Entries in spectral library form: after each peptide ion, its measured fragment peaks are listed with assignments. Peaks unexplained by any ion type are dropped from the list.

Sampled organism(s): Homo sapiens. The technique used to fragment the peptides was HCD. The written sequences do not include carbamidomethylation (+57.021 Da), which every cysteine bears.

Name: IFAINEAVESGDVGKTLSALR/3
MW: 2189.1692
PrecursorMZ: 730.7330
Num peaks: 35
120.081 43 immonium F
175.119 60 y1
186.124 27 GK internal
219.114 21 FA internal
228.135 11 IN internal
233.166 100 a2
244.093 35 NE internal
261.160 99 b2
271.177 13 y2-NH3
288.204 76 y2
299.172 14 AIN internal
315.130 30 NEA internal
332.198 65 b3
446.273 15 y4
558.821 10 y11²⁺
559.356 17 y5
602.340 25 y12²⁺
660.406 37 y6
666.862 21 y13²⁺
716.394 30 y14²⁺
751.912 26 y15²⁺
788.503 14 y7
816.437 12 y16²⁺
845.522 48 y8
873.454 38 y17²⁺
929.992 14 y18²⁺
944.592 34 y9
965.514 24 y19²⁺
1059.610 14 y10
1116.640 41 y11
1203.676 66 y12
1314.705 26 y13-H2O
1332.715 85 y13
1431.781 45 y14
1502.817 30 y15
Match probability: 99%

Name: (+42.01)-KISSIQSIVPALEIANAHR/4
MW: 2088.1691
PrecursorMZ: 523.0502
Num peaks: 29
157.133 10 AL-CO internal
169.097 34 PA internal
175.119 18 y1
185.128 3 AL internal
197.128 11 VP internal
201.123 11 IS internal
215.139 12 LE-CO internal
225.123 7 LE-H2O internal
243.134 17 LE internal
282.181 16 PAL internal
312.176 10 y2
341.192 4 y6²⁺
364.536 10 y10³⁺
411.223 31 PALE internal
462.255 11 y8²⁺
497.258 22 y4
497.777 9 y9²⁺
537.790 7 y10-NH3²⁺
546.299 100 y10²⁺
568.294 48 y5
595.341 3 PALEIA internal
595.835 17 y11²⁺
681.377 47 y6
786.442 12 b7
810.422 49 y7
899.518 15 b8
923.504 44 y8
994.542 27 y9
1091.593 36 y10
Match probability: 99%

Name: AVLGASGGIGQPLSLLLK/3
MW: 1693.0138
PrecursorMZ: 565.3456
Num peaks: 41
143.118 28 a2
147.113 5 y1
171.113 26 b2
183.149 7 PL-CO internal
186.087 13 GQ internal
201.122 3 LS internal
211.144 4 PL internal
228.134 3 GGI internal
242.150 3 LGA internal
260.196 7 y2
280.164 3 PLS-H2O internal
284.196 5 b3
296.196 3 LSL-H2O internal
298.176 7 PLS internal
299.171 4 IGQ internal
314.208 5 LSL internal
315.165 3 SGGI internal
341.217 4 b4
373.281 7 y3
383.263 4 y7-H2O²⁺
384.260 4 a5
392.270 29 y7²⁺
411.259 7 PLSL internal
412.256 6 b5
486.367 4 y4
524.345 13 PLSLL internal
538.293 4 b7-H2O
573.396 19 y5
585.337 3 a8
595.318 6 b8-H2O
613.330 20 b8
637.429 6 PLSLLL internal
686.480 12 y6
698.421 3 a9
708.407 3 b9-H2O
726.413 7 b9
783.534 100 y7
894.568 5 y8-NH3
951.586 9 y9-NH3
968.612 24 y9
1195.740 3 y12
Match probability: 99%

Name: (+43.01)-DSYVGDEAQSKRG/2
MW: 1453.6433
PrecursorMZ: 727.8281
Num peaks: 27
136.076 75 immonium Y
159.040 4 b1
223.107 14 SY-CO internal
228.062 4 b2-H2O
246.072 21 b2
251.102 7 SY internal
287.134 3 AQS internal
379.199 3 y7-H2O²⁺
381.140 10 a3
391.124 27 b3-H2O
409.135 20 b3
430.238 3 y4-NH3
445.718 3 y8²⁺
447.266 7 y4
474.229 5 y9²⁺
508.203 4 b4
523.763 7 y10²⁺
575.325 9 y5
646.362 13 y6
757.390 3 y7-H2O
775.405 23 y7
890.432 17 y8
929.442 3 y9-H2O
930.425 7 y9-NH3
947.453 100 y9
1046.521 40 y10
1209.586 4 y11
Match probability: 99%

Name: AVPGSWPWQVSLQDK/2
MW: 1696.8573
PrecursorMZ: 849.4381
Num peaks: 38
129.102 4 y1-H2O
143.118 11 a2
147.113 5 y1
155.082 17 PG internal
159.092 12 immonium W
171.113 3 b2
224.103 10 PGS-H2O internal
242.114 47 PGS internal
246.124 4 SW-CO internal
256.144 4 WP-CO internal
262.139 11 y2
274.118 3 SW internal
284.139 11 WP internal
372.188 5 y3-H2O
373.173 9 y3-NH3
390.198 5 y3
412.197 22 PWQ internal
428.193 14 PGSW internal
503.283 8 y4
511.266 11 PWQV internal
550.789 9 y9²⁺
570.301 4 a6
580.288 5 b6-H2O
590.314 28 y5
598.297 5 b6
643.829 3 y10²⁺
689.382 14 y6
711.381 3 PWQVSL internal
764.377 8 y13²⁺
800.416 6 y7-NH3
817.442 16 y7
1003.519 16 y8
1083.553 4 y9-NH3
1100.573 100 y9
1286.649 9 y10
1373.687 3 y11
1430.706 8 y12
1527.759 6 y13
Match probability: 99%

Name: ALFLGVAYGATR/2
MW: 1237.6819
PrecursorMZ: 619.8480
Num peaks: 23
86.097 36 immonium L/I
120.081 73 immonium F
143.118 15 LG-CO internal
157.134 27 a2
171.113 5 LG internal
175.119 9 y1
185.128 39 b2
233.165 20 LF-CO internal
261.160 10 LF internal
270.181 3 LGV internal
318.180 6 FLG internal
332.197 36 b3
341.216 2 LGVA internal
404.224 13 y4
474.308 3 a5
502.304 1 b5
550.260 1 y5-NH3
567.287 19 y5
638.324 40 y6
737.391 18 y7
794.415 100 y8
907.499 39 y9
1054.567 15 y10
Match probability: 99%